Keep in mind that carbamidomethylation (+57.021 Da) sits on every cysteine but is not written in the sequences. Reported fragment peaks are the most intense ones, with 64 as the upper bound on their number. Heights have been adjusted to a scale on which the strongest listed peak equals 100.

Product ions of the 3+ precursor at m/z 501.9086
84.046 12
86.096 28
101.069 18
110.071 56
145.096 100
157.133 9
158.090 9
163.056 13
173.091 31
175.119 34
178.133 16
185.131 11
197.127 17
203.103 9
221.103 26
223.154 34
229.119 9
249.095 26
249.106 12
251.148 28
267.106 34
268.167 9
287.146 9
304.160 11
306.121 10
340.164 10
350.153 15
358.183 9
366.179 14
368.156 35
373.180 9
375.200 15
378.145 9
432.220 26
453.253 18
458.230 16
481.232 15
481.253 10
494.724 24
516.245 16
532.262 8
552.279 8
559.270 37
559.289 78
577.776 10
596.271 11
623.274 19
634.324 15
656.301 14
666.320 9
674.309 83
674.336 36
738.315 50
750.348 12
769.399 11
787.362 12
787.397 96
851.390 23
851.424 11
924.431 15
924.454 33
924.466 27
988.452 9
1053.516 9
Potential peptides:
1. TALTEHLDTM(+15.99)AER	99%
Error: +0.3 ppm
Explained intensity: 51%
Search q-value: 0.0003
Labelled peaks: 84.046 is imm. E-H2O | 86.096 is imm. L/I | 110.071 is imm. H | 145.096 is a2 | 158.090 is y1-NH3 | 173.091 is b2 | 175.119 is y1 | 268.167 is b3-H2O | 304.160 is y2 | 366.179 is int. HLD | 368.156 is int. TEH | 375.200 is y3 | 432.220 is b8-H2O(2+) | 494.724 is y8(2+) | 623.274 is y5 | 656.301 is b12-H2O(2+) | 666.320 is y11(2+) | 674.309 is y6-CH4SO | 738.315 is y6 | 787.397 is y7-CH4SO | 851.390 is y7 | 924.454 is y8-CH4SO | 988.452 is y8

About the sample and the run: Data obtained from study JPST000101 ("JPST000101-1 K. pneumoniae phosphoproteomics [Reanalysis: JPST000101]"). Biological source: Klebsiella pneumoniae. Sample conditions: extract: phosphopeptide enrichment. Digestion of the proteins employed trypsin. The data come from TripleTOF 5600.